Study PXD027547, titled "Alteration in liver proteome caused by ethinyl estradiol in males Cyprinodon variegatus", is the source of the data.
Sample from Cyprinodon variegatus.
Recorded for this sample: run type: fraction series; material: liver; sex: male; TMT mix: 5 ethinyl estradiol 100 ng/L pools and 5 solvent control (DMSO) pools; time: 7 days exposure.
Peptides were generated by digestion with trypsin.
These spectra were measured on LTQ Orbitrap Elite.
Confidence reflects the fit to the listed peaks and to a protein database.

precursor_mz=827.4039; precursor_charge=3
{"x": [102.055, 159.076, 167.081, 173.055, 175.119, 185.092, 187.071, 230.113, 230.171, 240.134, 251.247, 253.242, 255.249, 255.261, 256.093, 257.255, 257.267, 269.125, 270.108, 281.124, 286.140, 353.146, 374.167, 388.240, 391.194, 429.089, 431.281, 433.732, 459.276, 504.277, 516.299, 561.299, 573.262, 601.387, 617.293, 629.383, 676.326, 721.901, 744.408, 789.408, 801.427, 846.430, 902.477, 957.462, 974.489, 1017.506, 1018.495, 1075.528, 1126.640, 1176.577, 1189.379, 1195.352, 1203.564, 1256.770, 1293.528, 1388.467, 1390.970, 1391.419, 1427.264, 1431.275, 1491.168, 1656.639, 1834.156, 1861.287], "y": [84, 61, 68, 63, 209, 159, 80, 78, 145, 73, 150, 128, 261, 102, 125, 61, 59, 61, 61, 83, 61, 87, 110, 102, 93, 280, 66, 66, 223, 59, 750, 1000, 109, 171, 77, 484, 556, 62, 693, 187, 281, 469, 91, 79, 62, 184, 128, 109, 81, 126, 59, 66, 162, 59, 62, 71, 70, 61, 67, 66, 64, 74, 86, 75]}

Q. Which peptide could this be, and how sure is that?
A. (+229.16)-GTAGLN(+0.98)GTDGETTTQGLDGLSER, probability 0.99

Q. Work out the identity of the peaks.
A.
  102.055 immonium E
  159.076 int GT
  173.055 int N(+0.98)G
  175.119 y1+
  187.071 int GE
  230.113 int TQ
  230.171 intact tag
  286.140 int GLN(+0.98)
  374.167 y3-NH3+
  388.240 b2+
  391.194 y3+
  431.281 a3+
  459.276 b3+
  504.277 y4+
  516.299 b4+
  561.299 y5+
  601.387 a5+
  629.383 b5+
  676.326 y6+
  744.408 b6+
  789.408 y7+
  801.427 b7+
  846.430 y8+
  902.477 b8+
  957.462 y9-NH3+
  974.489 y9+
  1017.506 b9+
  1075.528 y10+
  1176.577 y11+
  1203.564 b11+